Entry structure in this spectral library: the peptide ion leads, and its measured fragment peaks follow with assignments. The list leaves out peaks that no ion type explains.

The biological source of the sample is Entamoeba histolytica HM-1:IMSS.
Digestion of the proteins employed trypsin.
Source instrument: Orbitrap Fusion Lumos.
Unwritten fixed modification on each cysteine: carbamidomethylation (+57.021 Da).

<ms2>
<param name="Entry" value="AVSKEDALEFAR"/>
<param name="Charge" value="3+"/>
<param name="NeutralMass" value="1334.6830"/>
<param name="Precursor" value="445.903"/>
<mzs>143.118 158.092 171.113 175.119 246.156 393.224 504.256 522.267 583.294 630.308 635.352 701.344 706.389 821.414 950.456</mzs>
<intensities>100.0 16.7 33.9 80.7 25.8 66.3 17.1 92.6 16.8 17.4 21.0 31.3 18.3 21.6 47.4</intensities>
<annotation>"a2" "y1-NH3" "b2" "y1" "y2" "y3" "y4-H2O" "y4" "y10++" "b6" "y5" "b7" "y6" "y7" "y8"</annotation>
</ms2>
Confidence: secure

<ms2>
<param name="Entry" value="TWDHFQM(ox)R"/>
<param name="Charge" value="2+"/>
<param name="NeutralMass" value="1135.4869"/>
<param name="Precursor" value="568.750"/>
<mzs>120.081 158.093 159.092 175.119 258.158 260.139 288.134 335.674 367.673 386.215 393.188 425.188 450.213 486.227 512.225 518.227 533.283 536.752 540.221 597.281 670.341 734.341 785.368 849.367</mzs>
<intensities>33.3 6.7 15.2 36.7 7.4 84.8 26.1 31.3 35.1 16.5 22.8 24.0 11.9 19.6 7.6 12.9 50.8 76.6 9.9 30.8 63.2 23.6 100.0 38.8</intensities>
<annotation>"imm. F" "y1-NH3" "imm. W" "y1" "y2-CH4SO" "a2" "b2" "y5-CH4SO++" "y5++" "y3-CH4SO" "y6-CH4SO++" "y6++" "y3" "y7-CH4SO++" "a4" "y7++" "y4-CH4SO" "precursor-CH4SO++" "b4" "y4" "y5-CH4SO" "y5" "y6-CH4SO" "y6"</annotation>
</ms2>
Confidence: probable
Other candidates: TWDHYQMR (outside chance)

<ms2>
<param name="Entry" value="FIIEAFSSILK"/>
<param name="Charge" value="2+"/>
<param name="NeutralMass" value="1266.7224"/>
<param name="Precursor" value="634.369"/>
<mzs>147.113 215.139 233.165 243.134 260.197 261.160 270.147 288.155 314.172 373.281 374.246 427.254 460.312 461.240 547.345 694.414 765.449 876.484 894.492 1007.576 1120.665</mzs>
<intensities>7.8 10.2 100.0 11.4 10.3 48.3 2.3 2.6 3.6 4.7 2.5 2.1 6.8 2.3 11.6 15.4 26.4 5.3 36.0 59.1 2.7</intensities>
<annotation>"y1" "IE-CO internal" "a2" "IE internal" "y2" "b2" "SSI-H2O internal" "SSI internal" "IEA internal" "y3" "b3" "IIEA internal" "y4" "IEAF internal" "y5" "y6" "y7" "y8-H2O" "y8" "y9" "y10"</annotation>
</ms2>
Confidence: secure

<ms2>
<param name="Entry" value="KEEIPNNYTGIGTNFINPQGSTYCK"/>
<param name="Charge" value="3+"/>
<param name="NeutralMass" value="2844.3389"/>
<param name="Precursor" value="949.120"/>
<mzs>216.098 226.118 240.134 258.145 307.143 326.146 329.182 470.205 470.714 472.278 489.210 500.272 571.253 715.306 826.339 839.909 940.418 1054.461 1089.524 1146.547 1167.546 1259.627 1314.614 1316.652</mzs>
<intensities>9.1 8.4 9.0 10.8 15.6 7.7 10.2 8.7 22.2 6.8 7.0 34.1 9.3 29.1 7.0 13.4 100.0 50.2 6.8 14.0 20.5 20.7 8.9 8.3</intensities>
<annotation>"TN internal" "PQ internal" "b2-H2O" "b2" "y2" "PNN internal" "TGIG internal" "y3" "y8++" "a4" "PNNY internal" "b4" "y4" "y6" "y7-NH3" "b15++" "y8" "y9" "b9" "b10" "y10" "b11" "y11" "b12"</annotation>
</ms2>
Confidence: secure

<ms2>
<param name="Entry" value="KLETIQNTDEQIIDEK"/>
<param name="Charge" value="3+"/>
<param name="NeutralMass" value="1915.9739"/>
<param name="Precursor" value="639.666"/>
<mzs>187.144 215.139 216.098 217.082 229.118 240.098 242.150 242.186 243.109 243.134 245.077 258.109 258.145 276.155 326.170 344.182 353.219 371.229 373.136 373.172 391.183 454.266 464.759 472.277 486.218 504.267 557.366 567.350 585.361 617.350 713.419 728.380 745.411 827.461 856.442 874.453 989.478 1026.511 1043.537 1090.526 1172.579 1187.540 1204.569 1283.617 1300.639</mzs>
<intensities>15.3 14.7 24.3 22.2 11.1 32.5 17.3 16.8 13.1 9.9 26.4 18.2 61.3 83.3 13.5 12.8 11.0 32.1 21.0 12.0 100.0 21.8 14.7 37.3 14.4 99.2 26.7 33.8 86.1 77.9 48.7 33.3 34.2 33.0 19.0 53.0 70.3 11.4 23.7 19.8 12.3 17.0 19.1 13.2 10.7</intensities>
<annotation>"TI-CO internal" "TI internal" "NT internal" "TD internal" "ID internal" "EQ-H2O internal" "IQ internal" "b2" "QN internal" "LE internal" "DE internal" "EQ internal" "y2-H2O" "y2" "LET-H2O internal" "LET internal" "b3-H2O" "b3" "DEQ internal" "y3-H2O" "y3" "b4-H2O" "b8++" "b4" "DEQI internal" "y4" "a5" "b5-H2O" "b5" "y5" "b6" "y6-NH3" "y6" "b7" "y7-H2O" "y7" "y8" "b9-NH3" "b9" "y9" "b10" "y10-NH3" "y10" "b11-NH3" "b11"</annotation>
</ms2>
Confidence: secure

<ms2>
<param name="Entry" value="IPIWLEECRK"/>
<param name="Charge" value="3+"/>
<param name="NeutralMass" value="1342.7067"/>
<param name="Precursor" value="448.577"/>
<mzs>159.092 183.149 211.144 397.224 410.881 417.711 429.216 463.245 502.238 510.750 567.293 592.289 615.820 721.328 834.414 1020.491</mzs>
<intensities>36.4 100.0 38.0 13.7 38.6 11.8 13.1 16.0 14.1 60.1 39.7 19.6 23.4 50.1 59.2 61.3</intensities>
<annotation>"imm. W" "a2" "b2" "PIW internal" "y9+++" "y6++" "WLE internal" "y3" "y7-NH3++" "y7++" "y8++" "y4" "y9++" "y5" "y6" "y7"</annotation>
</ms2>
Confidence: secure